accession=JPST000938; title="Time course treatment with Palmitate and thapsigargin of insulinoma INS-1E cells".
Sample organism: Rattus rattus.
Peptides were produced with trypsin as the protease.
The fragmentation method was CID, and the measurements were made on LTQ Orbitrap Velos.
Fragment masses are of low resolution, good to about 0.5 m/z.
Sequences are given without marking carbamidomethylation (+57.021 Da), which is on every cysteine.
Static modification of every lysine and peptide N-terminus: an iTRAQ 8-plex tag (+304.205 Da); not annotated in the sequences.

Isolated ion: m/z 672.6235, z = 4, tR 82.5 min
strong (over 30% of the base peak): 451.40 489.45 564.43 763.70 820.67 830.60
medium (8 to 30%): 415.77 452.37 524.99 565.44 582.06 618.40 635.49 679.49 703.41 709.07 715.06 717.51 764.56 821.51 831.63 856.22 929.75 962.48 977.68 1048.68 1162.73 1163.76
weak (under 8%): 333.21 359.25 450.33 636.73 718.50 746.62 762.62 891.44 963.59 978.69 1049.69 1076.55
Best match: IAEVLFANPPSSTYEEALK
Estimated probability: 0.99
Formula: C109[13C]14H195N27[15N]2O37; Explained intensity: 84%; Cleavages seen: 12 of 18; Source protein: Regulator of microtubule dynamics protein 1 (Rmdn1, Q4G069); Location: 228-246
Peak assignments: b_4++ = 359.25 | y_1+ = 451.40 | y_1+ iso1 = 452.37 | b_2+ = 489.45 | b_7++ = 524.99 | y_2+ = 564.43 | y_2+ iso1 = 565.44 | b_8++ = 582.06 | b_3+ = 618.40 | y_3+ = 635.49 | y_10++ = 715.06 | b_4+ = 717.51 | b_4+ iso1 = 718.50 | y_4-H2O+ = 746.62 | y_11++ = 763.70 | y_4+ = 764.56 | y_12++ = 820.67 | b_5+ = 830.60 | b_5+ iso1 = 831.63 | y_13++ = 856.22 | y_14++ = 929.75 | b_15++ = 962.48 | b_6+ = 977.68 | b_6+ iso1 = 978.69 | b_7+ = 1048.68 | b_7+ iso1 = 1049.69 | b_8+ = 1162.73 | b_8+ iso1 = 1163.76